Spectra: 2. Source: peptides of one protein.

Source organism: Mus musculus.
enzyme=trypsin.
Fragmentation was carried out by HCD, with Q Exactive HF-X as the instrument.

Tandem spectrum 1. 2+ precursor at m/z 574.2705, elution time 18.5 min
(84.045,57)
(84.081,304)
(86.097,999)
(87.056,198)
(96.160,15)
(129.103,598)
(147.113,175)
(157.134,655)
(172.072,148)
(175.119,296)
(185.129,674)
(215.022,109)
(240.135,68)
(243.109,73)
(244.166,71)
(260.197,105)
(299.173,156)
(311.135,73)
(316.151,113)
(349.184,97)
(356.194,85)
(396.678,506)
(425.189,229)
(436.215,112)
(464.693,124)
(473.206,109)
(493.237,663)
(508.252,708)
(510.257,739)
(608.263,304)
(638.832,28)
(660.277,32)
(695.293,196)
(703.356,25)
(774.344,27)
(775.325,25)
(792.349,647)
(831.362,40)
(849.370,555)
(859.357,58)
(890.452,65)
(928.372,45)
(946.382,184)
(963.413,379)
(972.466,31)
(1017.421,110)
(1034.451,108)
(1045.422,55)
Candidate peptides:
  LANGPSN(deam)GSSSR | near certain
Explained peaks: {"immonium L/I": 86.097, "b2": 185.129, "y5": 493.237, "a2": 157.134, "y8": 792.349, "y9": 849.370, "y8++": 396.678, "y10": 963.413, "y6": 608.263, "y1": 175.119, "y9++": 425.189, "immonium N": 87.056, "y7": 695.293, "y10-NH3": 946.382, "b3": 299.173, "internal NG": 172.072, "y4": 436.215, "y11-NH3": 1017.421, "y10-H2O++": 473.206, "y11": 1034.451, "y3": 349.184, "b4": 356.194, "internal ANG": 243.109, "y9-H2O": 831.362, "y8-H2O": 774.344, "y8-NH3": 775.325}

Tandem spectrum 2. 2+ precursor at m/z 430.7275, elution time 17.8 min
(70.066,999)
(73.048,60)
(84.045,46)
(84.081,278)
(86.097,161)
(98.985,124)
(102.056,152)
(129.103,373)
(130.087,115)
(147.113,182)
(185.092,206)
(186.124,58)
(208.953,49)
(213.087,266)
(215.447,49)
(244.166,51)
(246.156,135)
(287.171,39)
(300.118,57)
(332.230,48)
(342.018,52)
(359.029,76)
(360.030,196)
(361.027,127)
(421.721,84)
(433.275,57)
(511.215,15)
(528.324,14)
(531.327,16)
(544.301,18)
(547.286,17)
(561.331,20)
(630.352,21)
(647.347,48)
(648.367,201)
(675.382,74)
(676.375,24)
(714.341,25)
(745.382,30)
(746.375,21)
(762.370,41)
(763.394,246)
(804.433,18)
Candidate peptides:
  PDSQTGKK | near certain
Explained peaks: {"immonium P": 70.066, "y1-H2O": 129.103, "immonium K-NH3": 84.081, "b2": 213.087, "y7": 763.394, "a2": 185.092, "y6": 648.367, "y1": 147.113, "y1-NH3": 130.087, "precursor-H2O++": 421.721, "internal GK": 186.124, "b3": 300.118, "y4": 433.275, "y3": 332.230, "immonium Q-NH3": 84.045, "internal TGK": 287.171, "y7-H2O": 745.382, "b7": 714.341, "y7-NH3": 746.375, "y6-H2O": 630.352, "y5": 561.331, "y5-NH3": 544.301, "b5-H2O": 511.215}

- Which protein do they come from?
  Pre-mRNA-splicing regulator WTAP (Wtap, Q9ER69).

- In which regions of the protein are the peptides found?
  PDSQTGKK (149-156), LANGPSNGSSSR (273-284).

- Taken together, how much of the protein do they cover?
  Coverage by residue: 20 of 396 (5%).